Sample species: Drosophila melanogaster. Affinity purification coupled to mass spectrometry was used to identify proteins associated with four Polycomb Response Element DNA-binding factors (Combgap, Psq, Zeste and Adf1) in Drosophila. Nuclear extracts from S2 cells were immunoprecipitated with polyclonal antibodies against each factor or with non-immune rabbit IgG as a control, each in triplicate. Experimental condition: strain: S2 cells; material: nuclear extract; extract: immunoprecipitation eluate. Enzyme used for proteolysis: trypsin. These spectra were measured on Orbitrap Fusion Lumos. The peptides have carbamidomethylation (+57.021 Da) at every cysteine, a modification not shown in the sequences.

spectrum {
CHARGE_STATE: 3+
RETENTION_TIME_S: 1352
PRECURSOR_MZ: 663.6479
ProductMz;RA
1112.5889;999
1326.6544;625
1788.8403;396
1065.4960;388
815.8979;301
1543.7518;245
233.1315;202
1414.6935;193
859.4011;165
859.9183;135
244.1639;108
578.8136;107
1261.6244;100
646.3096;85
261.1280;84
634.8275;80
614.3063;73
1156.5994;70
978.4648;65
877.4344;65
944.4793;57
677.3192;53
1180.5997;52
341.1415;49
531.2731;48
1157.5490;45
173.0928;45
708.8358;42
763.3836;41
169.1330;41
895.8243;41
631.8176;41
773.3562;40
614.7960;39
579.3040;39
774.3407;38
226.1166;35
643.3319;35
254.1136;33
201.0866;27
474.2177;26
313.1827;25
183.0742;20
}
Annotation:
y2: 244.1639
y5: 531.2731
y6: 646.3096
y11: 1156.5994
y11^2+: 578.8136
y12^2+: 643.3319
y13: 1414.6935
y14: 1543.7518
y15^2+: 815.8979
y16^2+: 859.4011
y17: 1788.8403
b2: 201.0866
b15^2+: 773.3562
y12-NH3^2+: 634.8275
y14-H2O^2+: 763.3836
b2-H2O: 183.0742
b3-H2O: 254.1136
b4-H2O: 341.1415
a2: 173.0928
internal PSK: 313.1827
Sequence: EAASSEEEPSKVVDSAEPK
Confidence: 0.99
Monoisotopic mass: 1987.9222 Da
Backbone bonds with an ion: 11 of 18
Neutral mass: 1987.922 Da
Stretches of unproven order: E1-A2, P9-V13, A16-E17, P18-K19